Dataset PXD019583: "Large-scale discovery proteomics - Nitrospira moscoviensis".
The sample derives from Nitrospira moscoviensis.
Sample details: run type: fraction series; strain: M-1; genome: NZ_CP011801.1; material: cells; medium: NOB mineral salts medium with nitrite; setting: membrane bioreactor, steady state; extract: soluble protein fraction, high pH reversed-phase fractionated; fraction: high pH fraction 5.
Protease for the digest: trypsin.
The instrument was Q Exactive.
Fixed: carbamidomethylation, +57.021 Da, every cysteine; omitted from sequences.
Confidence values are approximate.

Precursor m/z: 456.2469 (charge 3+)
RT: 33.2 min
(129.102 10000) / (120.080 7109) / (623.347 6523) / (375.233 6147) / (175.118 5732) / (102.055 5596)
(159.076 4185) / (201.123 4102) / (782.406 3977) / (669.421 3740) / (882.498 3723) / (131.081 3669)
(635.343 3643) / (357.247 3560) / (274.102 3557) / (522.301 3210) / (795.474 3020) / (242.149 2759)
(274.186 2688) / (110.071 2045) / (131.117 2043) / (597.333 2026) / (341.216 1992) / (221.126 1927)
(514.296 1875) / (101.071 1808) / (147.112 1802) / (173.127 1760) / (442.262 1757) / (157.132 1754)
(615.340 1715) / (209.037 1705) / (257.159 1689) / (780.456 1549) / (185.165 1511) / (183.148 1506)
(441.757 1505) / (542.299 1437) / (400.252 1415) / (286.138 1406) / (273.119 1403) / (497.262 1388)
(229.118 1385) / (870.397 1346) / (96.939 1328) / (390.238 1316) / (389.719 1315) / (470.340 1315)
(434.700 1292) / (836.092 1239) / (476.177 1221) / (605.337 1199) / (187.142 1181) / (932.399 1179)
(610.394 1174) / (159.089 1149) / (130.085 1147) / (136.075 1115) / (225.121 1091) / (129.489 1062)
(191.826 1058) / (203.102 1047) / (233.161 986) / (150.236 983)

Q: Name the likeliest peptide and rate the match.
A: KGTLNTETFTVR - firm

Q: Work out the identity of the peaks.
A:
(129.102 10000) [unassigned] / (120.080 7109) [immonium F] / (623.347 6523) [y5] / (375.233 6147) [y3] / (175.118 5732) [y1] / (102.055 5596) [immonium E]
(159.076 4185) [unassigned] / (201.123 4102) [unassigned] / (782.406 3977) [unassigned] / (669.421 3740) [unassigned] / (882.498 3723) [unassigned] / (131.081 3669) [unassigned]
(635.343 3643) [unassigned] / (357.247 3560) [unassigned] / (274.102 3557) [unassigned] / (522.301 3210) [y4] / (795.474 3020) [unassigned] / (242.149 2759) [unassigned]
(274.186 2688) [y2] / (110.071 2045) [unassigned] / (131.117 2043) [unassigned] / (597.333 2026) [b6-H2O] / (341.216 1992) [unassigned] / (221.126 1927) [unassigned]
(514.296 1875) [b5] / (101.071 1808) [unassigned] / (147.112 1802) [unassigned] / (173.127 1760) [unassigned] / (442.262 1757) [unassigned] / (157.132 1754) [unassigned]
(615.340 1715) [b6] / (209.037 1705) [unassigned] / (257.159 1689) [y2-NH3] / (780.456 1549) [unassigned] / (185.165 1511) [unassigned] / (183.148 1506) [unassigned]
(441.757 1505) [unassigned] / (542.299 1437) [unassigned] / (400.252 1415) [b4] / (286.138 1406) [unassigned] / (273.119 1403) [unassigned] / (497.262 1388) [unassigned]
(229.118 1385) [unassigned] / (870.397 1346) [unassigned] / (96.939 1328) [unassigned] / (390.238 1316) [unassigned] / (389.719 1315) [unassigned] / (470.340 1315) [unassigned]
(434.700 1292) [unassigned] / (836.092 1239) [unassigned] / (476.177 1221) [unassigned] / (605.337 1199) [y5-H2O] / (187.142 1181) [unassigned] / (932.399 1179) [unassigned]
(610.394 1174) [unassigned] / (159.089 1149) [unassigned] / (130.085 1147) [unassigned] / (136.075 1115) [unassigned] / (225.121 1091) [unassigned] / (129.489 1062) [unassigned]
(191.826 1058) [unassigned] / (203.102 1047) [unassigned] / (233.161 986) [unassigned] / (150.236 983) [unassigned]

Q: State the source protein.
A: Large ribosomal subunit protein bL19 (rplS, A0A0K2GG95), residues 50 to 61.